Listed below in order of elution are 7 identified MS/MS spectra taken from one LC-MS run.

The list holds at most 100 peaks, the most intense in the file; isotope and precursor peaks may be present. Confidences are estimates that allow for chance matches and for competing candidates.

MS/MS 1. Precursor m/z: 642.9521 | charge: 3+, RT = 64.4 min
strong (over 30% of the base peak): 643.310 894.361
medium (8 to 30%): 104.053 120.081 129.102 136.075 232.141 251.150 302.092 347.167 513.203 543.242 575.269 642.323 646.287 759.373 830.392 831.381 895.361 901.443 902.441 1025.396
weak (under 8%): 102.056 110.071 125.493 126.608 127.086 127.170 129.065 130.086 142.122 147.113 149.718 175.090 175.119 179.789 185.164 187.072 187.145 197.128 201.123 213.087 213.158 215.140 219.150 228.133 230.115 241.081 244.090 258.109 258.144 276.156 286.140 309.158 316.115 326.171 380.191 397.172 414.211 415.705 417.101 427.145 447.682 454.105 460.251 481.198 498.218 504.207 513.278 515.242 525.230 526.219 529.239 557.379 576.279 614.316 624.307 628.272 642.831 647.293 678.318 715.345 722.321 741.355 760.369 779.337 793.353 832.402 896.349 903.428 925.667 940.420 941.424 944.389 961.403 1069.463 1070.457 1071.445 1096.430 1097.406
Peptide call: KAMDEAIAAMN[+0.9840]GM[+15.9949]DLDGR isolated at M+1
Confidence: strong
Labelled peaks:
175.12 y1
232.14 y2
347.17 y3
460.25 y4
575.27 y5
722.32 y6
779.34 y7
894.36 y8
447.68 y8^2+
1025.40 y9
513.20 y9^2+
1096.43 y10
646.29 b6
759.37 b7
380.19 b7^2+
830.39 b8
415.71 b8^2+
901.44 b9
961.40 y9-CH4SO
504.21 y9-H2O^2+
628.27 b6-H2O
741.36 b7-H2O
286.14 LDG internal
316.12 DEA internal
102.06 imm E
104.05 imm M
647.29 b6 isotope
895.36 y8 isotope
902.44 b9 isotope

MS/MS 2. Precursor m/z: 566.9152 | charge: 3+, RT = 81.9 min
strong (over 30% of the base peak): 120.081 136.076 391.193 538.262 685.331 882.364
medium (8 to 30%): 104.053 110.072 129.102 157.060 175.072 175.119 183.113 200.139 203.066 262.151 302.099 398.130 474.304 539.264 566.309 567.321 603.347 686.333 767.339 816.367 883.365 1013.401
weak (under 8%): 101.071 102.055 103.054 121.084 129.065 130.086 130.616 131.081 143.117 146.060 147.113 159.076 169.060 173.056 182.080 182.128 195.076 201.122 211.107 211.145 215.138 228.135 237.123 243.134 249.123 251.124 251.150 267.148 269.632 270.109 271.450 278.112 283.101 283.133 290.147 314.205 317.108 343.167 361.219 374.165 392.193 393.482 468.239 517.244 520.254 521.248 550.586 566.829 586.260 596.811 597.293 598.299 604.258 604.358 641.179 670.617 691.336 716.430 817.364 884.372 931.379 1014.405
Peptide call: KLC[+57.0215]DSYDMFFTDR isolated at M+1
Confidence: very strong
Labelled peaks:
175.12 y1
290.15 y2
391.19 y3
538.26 y4
269.63 y4^2+
685.33 y5
343.17 y5^2+
816.37 y6
517.24 b4
767.34 b6
882.36 b7
1013.40 b8
374.17 y3-NH3
520.25 y4-H2O
586.26 b5-H2O
175.07 DS-CO internal
203.07 DS internal
249.12 FT internal
104.05 imm M
120.08 imm F
136.08 imm Y
121.08 imm F isotope
392.19 y3 isotope
539.26 y4 isotope
686.33 y5 isotope
817.36 y6 isotope
883.37 b7 isotope
884.37 b7 2nd isotope
1014.41 b8 isotope

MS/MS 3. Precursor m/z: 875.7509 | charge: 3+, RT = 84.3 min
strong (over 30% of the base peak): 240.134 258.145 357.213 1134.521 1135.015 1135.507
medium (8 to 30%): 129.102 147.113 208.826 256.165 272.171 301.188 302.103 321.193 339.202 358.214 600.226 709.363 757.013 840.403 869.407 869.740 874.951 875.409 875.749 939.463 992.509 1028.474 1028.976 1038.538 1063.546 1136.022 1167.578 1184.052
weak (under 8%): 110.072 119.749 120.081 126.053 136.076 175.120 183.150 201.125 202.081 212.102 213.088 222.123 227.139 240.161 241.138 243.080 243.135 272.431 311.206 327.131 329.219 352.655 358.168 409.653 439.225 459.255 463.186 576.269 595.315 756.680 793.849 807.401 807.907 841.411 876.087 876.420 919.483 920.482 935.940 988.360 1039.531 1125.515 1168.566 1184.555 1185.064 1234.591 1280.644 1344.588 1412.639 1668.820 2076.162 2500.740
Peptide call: EKVPDNASDQEMLEVVMNRYEK isolated at M+1
Confidence: very strong
Labelled peaks:
147.11 y1
439.23 y3
595.32 y4
709.36 y5
840.40 y6
939.46 y7
1038.54 y8
1167.58 y9
1280.64 y10
1668.82 y13
935.94 y15^2+
1028.47 y17^2+
1134.52 y19^2+
756.68 y19^3+
1184.05 y20^2+
258.15 b2
357.21 b3
1344.59 b12
793.85 b14^2+
129.10 y1-H2O
1125.52 y19-H2O^2+
240.13 b2-H2O
339.20 b3-H2O
329.22 a3
869.41 prec-H2O^3+
213.09 PD internal
243.14 LE internal
327.13 PDN internal
600.23 PDNASD internal
136.08 imm Y
241.14 b2-H2O isotope
358.21 b3 isotope
757.01 y19^3+ isotope
841.41 y6 isotope
869.74 prec-H2O^3+ isotope
1028.98 y17^2+ isotope
1135.02 y19^2+ isotope
1135.51 y19^2+ 2nd isotope
1184.56 y20^2+ isotope
1185.06 y20^2+ 2nd isotope

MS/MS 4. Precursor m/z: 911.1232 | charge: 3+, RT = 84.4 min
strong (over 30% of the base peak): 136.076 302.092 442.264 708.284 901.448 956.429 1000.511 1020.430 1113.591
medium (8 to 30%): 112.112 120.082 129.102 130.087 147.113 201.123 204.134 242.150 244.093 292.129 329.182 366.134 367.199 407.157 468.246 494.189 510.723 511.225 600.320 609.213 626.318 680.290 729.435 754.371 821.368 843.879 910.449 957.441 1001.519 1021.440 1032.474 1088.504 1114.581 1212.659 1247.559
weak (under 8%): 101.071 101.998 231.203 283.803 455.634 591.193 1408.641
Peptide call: LSLQLIDEDNKTINLPDNEAEAM[+15.9949]K isolated at M+1
Confidence: strong
Labelled peaks:
147.11 y1
1020.43 y9
510.72 y9^2+
1247.56 y11
1088.50 y19^2+
201.12 b2
442.26 b4
129.10 y1-H2O
130.09 y1-NH3
956.43 y9-CH4SO
329.18 SLQ internal
101.07 imm Q
511.23 y9^2+ isotope
1021.44 y9 isotope

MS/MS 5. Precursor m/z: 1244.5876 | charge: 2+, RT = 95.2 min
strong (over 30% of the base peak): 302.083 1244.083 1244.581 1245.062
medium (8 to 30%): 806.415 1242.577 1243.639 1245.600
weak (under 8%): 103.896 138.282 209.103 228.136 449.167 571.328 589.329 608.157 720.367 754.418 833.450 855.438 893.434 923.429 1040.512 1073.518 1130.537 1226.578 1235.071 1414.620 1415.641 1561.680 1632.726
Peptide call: VQFTLEHAFGDSDFSPAGTFSAR isolated at M+1
Confidence: strong
Labelled peaks:
806.42 y8
893.43 y9
1040.51 y10
1242.58 y12
1414.62 y14
1561.68 y15
1632.73 y16
1130.54 y21^2+
228.14 b2
589.33 b5
855.44 b7
571.33 b5-H2O
1235.07 prec-H2O^2+
1244.08 prec^2+
209.10 HA internal
1244.58 prec^2+ isotope

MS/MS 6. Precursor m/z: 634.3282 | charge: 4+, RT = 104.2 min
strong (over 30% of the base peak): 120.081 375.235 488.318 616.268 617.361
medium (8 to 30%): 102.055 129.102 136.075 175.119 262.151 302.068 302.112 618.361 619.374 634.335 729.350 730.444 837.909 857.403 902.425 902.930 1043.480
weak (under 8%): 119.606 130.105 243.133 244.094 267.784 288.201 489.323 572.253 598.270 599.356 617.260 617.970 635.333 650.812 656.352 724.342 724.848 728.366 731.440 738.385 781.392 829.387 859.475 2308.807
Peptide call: RADEGSLQGEKEFLNEIELLSR isolated at M+1
Confidence: very strong
Labelled peaks:
175.12 y1
262.15 y2
375.24 y3
488.32 y4
617.36 y5
730.44 y6
616.27 b6
729.35 b7
857.40 b8
1043.48 b10
650.81 b12^2+
724.34 b13^2+
837.91 b15^2+
902.43 b16^2+
599.36 y5-H2O
829.39 b15-NH3^2+
243.13 EI internal
244.09 NE internal
102.06 imm E
120.08 imm F
489.32 y4 isotope
618.36 y5 isotope
724.85 b13^2+ isotope
902.93 b16^2+ isotope

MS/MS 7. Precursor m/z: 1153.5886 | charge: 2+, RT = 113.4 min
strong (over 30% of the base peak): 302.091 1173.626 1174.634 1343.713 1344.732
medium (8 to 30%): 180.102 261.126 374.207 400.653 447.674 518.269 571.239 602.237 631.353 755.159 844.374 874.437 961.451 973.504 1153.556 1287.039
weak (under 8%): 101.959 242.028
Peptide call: LM[+15.9949]LETEEVGISIVQDLSQQR isolated at M+2
Confidence: strong
Labelled peaks:
518.27 y4
631.35 y5
874.44 y7
973.50 y8
1173.63 y10
1343.71 y12
261.13 b2
374.21 b3
961.45 b8
844.37 b7-H2O
1174.63 y10 isotope

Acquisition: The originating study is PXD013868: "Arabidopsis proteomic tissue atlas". The sample derives from Arabidopsis thaliana. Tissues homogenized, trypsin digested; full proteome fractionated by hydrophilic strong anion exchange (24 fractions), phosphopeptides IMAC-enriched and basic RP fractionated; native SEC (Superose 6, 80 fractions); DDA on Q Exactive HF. enzyme=trypsin. These are HCD spectra acquired on Q Exactive HF.